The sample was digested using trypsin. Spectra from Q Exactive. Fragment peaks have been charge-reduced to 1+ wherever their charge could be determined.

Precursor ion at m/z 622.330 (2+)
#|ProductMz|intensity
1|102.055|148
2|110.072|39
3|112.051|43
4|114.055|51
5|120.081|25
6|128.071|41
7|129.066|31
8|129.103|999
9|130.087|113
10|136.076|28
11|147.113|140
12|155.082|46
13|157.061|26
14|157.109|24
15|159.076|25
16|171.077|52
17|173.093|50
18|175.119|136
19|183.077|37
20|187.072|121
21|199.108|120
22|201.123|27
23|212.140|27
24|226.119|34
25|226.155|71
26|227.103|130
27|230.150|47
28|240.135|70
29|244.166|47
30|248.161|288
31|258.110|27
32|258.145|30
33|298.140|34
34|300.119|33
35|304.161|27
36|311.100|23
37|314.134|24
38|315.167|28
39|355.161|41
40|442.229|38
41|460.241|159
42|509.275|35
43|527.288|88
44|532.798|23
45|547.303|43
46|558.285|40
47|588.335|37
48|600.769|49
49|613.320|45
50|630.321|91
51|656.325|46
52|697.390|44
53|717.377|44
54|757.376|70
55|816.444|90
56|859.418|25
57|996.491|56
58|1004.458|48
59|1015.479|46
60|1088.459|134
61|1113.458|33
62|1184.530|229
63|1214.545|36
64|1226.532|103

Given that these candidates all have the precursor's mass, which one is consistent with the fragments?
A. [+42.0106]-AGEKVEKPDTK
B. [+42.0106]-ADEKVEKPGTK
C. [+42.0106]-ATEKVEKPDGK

The answer is A, [+42.0106]-AGEKVEKPDTK. Match counts for b and y ions: 11 for A, 4 for B and 2 for C.

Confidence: near certain, 99%
Marked peaks: imm. E = 102.06 | b1+ = 114.06 | y1-H2O+ = 129.10 | y1-NH3+ = 130.09 | y1+ = 147.11 | b2+ = 171.08 | y2-H2O+ = 230.15 | y2+ = 248.16 | b3+ = 300.12 | internal-PDT = 314.13 | internal-GEK = 315.17 | y4-H2O+ = 442.23 | y4+ = 460.24 | b5-H2O+ = 509.28 | b5+ = 527.29 | y5+ = 588.34 | p-H2O++ = 613.32 | b6+ = 656.33 | y6+ = 717.38 | y7+ = 816.44